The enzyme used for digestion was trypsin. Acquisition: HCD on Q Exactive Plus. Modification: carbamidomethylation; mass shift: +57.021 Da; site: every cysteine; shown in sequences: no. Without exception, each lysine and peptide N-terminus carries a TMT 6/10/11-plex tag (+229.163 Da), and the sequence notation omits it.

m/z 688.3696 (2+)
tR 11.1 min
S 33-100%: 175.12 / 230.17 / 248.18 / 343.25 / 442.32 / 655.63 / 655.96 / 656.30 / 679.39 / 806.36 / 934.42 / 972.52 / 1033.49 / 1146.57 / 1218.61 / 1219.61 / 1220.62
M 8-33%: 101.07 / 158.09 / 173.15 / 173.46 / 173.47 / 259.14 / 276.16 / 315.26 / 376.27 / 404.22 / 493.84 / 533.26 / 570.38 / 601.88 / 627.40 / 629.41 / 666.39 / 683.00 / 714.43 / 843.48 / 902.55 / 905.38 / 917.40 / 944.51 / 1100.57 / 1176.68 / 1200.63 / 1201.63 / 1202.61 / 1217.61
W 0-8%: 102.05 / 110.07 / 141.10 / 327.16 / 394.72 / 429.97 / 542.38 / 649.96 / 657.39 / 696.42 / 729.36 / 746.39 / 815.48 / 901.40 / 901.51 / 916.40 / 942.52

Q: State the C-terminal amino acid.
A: Arginine (R).

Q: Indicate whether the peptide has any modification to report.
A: No, none to report.

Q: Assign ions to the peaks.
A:
m/z 175.12: y1+
m/z 276.16: y2+
m/z 404.22: y3+
m/z 533.26: y4+
m/z 806.36: y7+
m/z 934.42: y8+
m/z 1033.49: y9+
m/z 343.25: b1+
m/z 442.32: b2+
m/z 570.38: b3+
m/z 627.40: b4+
m/z 714.43: b5+
m/z 843.48: b6+
m/z 972.52: b7+
m/z 1100.57: b8+
m/z 1201.63: b9+
m/z 158.09: y1-NH3+
m/z 259.14: y2-NH3+
m/z 916.40: y8-H2O+
m/z 917.40: y8-NH3+
m/z 696.42: b5-H2O+
m/z 315.26: a1+
m/z 542.38: a3+
m/z 815.48: a6+
m/z 101.07: Q immonium
m/z 102.05: E immonium
m/z 230.17: tag ion

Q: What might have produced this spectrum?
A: LVQGSEEQTR, probability 0.99